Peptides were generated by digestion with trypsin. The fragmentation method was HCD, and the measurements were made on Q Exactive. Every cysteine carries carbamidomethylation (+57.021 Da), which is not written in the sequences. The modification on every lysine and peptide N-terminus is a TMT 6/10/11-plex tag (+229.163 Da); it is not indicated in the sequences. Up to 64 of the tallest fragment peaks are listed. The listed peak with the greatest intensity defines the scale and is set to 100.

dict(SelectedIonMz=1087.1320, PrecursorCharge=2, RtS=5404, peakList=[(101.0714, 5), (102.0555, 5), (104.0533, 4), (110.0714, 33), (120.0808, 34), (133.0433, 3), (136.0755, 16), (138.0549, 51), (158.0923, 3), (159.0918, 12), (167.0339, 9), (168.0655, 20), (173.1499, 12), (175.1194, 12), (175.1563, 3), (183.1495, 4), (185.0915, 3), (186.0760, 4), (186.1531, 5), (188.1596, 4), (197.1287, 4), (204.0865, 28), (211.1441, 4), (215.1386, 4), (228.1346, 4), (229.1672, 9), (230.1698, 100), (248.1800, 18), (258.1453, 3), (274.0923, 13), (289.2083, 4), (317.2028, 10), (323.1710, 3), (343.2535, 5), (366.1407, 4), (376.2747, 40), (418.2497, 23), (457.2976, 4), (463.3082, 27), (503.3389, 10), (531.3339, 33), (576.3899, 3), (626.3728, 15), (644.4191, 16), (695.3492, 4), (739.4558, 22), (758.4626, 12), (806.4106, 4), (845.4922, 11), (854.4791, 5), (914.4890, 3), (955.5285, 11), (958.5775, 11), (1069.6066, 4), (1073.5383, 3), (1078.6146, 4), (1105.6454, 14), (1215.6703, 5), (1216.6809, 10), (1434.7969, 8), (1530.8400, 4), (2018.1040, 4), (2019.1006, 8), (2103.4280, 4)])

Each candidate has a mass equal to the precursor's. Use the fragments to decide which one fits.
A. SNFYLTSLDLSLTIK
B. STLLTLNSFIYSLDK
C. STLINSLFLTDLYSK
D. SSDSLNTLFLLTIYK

The answer is C. How many b and y ions does each candidate match? 2 for A, 6 for B, 16 for C and 2 for D.

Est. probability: 99%
Identified fragments: 376.2747 [y1+]; 463.3082 [y2+]; 626.3728 [y3+]; 739.4558 [y4+]; 854.4791 [y5+]; 955.5285 [y6+]; 1215.6703 [y8+]; 317.2028 [b1+]; 418.2497 [b2+]; 531.3339 [b3+]; 644.4191 [b4+]; 758.4626 [b5+]; 845.4922 [b6+]; 958.5775 [b7+]; 1105.6454 [b8+]; 1434.7969 [b11+]; 289.2083 [a1+]; 503.3389 [a3+]; 1078.6146 [precursor-NH3++]; 197.1287 [int(TL-H2O)]; 215.1386 [int(TL)]; 228.1346 [int(IN)]; 120.0808 [immonium F]; 136.0755 [immonium Y]; 230.1698 [whole tag]